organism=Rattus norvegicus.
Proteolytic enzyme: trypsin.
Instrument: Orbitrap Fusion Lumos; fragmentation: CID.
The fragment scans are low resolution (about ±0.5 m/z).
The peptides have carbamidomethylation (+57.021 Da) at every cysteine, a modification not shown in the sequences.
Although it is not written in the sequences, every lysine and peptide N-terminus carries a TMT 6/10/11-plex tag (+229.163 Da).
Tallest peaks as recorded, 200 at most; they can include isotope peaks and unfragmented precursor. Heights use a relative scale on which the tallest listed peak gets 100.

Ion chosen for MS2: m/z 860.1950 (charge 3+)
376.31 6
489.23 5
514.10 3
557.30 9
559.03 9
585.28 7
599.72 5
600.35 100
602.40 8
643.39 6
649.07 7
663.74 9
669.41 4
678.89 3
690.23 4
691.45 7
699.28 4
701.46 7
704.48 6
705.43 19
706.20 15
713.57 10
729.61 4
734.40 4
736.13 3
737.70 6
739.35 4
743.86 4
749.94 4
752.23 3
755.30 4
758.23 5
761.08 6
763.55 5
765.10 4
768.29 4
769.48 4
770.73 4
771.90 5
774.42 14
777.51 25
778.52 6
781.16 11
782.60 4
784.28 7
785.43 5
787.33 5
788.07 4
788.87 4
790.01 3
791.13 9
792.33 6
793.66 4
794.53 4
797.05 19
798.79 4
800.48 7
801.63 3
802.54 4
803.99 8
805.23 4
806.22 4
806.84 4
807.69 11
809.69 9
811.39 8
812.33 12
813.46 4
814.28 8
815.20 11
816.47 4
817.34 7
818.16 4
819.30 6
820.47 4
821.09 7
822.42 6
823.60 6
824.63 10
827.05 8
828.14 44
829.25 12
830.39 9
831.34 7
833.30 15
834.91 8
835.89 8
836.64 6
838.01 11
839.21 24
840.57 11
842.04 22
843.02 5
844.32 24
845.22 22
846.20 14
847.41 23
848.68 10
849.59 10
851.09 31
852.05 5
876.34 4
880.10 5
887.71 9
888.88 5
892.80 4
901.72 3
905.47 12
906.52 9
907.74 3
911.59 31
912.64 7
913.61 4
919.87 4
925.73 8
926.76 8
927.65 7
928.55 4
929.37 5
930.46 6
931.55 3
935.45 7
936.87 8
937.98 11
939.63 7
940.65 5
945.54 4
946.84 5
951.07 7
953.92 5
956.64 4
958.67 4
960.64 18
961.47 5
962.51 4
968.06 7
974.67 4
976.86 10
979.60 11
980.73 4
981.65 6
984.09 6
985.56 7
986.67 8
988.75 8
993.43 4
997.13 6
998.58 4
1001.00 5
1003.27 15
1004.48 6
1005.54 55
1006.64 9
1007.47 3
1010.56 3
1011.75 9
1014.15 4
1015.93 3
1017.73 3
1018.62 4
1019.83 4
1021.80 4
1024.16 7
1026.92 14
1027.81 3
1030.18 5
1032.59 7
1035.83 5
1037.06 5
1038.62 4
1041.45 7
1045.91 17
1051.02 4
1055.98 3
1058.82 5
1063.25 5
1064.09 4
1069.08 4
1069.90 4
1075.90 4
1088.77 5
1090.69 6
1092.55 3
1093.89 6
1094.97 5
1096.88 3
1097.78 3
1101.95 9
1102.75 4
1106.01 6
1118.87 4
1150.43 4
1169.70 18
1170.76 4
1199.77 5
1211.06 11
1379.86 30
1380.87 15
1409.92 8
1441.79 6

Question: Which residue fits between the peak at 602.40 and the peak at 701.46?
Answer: A difference of 99.06 is observed; it matches valine (V), residue mass 99.07.

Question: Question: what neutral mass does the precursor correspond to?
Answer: The expression (m/z − 1.00728) × 3 evaluates to 2577.563 Da.

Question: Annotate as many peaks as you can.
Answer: y1 +K (376.31); y3 +LI (602.40); y4 +V (701.46); y6 +EQ (958.67); y8 +PN (1169.70); y10 +PI (1379.86); y14++ (1011.75); b3 +LVD (557.30); b7 (1199.77); b7++ (600.35); b9 +PI (1409.92); b9++ (705.43); b15++ (1045.91); y8 isotope (1170.76); y10 isotope (1380.87)

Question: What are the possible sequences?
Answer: {"LVDIKGDPIPNEQVLIK": "very high, 99%"}

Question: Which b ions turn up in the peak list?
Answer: b3, b7, b9 and b15.

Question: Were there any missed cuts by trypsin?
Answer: 1 skipped, after K5.

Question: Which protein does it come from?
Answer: Alpha-1-inhibitor 3 (A1i3, P14046), residues 369 to 385; number of other genes with the same peptide: 1.